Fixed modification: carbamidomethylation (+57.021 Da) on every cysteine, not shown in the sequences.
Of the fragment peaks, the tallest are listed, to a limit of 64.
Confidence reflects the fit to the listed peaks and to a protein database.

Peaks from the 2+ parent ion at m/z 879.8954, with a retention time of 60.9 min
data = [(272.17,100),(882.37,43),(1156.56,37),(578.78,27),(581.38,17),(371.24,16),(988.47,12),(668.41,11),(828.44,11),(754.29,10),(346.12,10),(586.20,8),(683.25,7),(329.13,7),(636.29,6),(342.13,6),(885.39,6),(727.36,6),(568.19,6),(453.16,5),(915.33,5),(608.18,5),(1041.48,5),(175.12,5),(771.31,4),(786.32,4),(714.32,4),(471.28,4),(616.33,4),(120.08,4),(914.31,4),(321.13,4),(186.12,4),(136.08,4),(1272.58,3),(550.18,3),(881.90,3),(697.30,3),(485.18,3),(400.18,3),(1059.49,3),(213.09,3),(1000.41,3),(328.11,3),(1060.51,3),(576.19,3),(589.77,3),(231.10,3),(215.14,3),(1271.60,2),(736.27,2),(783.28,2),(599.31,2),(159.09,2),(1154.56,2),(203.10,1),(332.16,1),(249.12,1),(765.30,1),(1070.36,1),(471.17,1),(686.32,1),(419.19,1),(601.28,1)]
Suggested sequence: QETEDPACCSPIVPR (99%)
Formula: C71H115N21O27S2 | Mass error: +2.8 ppm | Intensity explained: 66% | Cleavages seen: 9 of 14 | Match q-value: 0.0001 | Protein: Peptidoglycan recognition protein 1 (PGLYRP1, O75594) | Protein positions: 22-36
Peak assignments:
  272.17 y2+
  1156.56 y10+
  578.78 y10++
  581.38 y5+
  371.24 y3+
  988.47 y8+
  668.41 y6+
  828.44 y7+
  754.29 b7-NH3+
  346.12 int(TED)
  586.20 b5-NH3+
  683.25 b6-NH3+
  329.13 int(PAC)
  636.29 y11++
  342.13 b3-NH3+
  175.12 y1+
  771.31 b7+
  914.31 b8-NH3+
  213.09 int(DP)
  328.11 int(TED-H2O)
  576.19 int(PACCS)
  231.10 int(ET)
  1271.60 y11+
  203.10 int(ET-CO)
  471.17 b4-NH3+

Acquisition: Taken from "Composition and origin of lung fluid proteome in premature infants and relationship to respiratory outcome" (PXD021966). The sample was taken from Homo sapiens. The proteins were cleaved with trypsin. Run on Q Exactive, fragmented with HCD.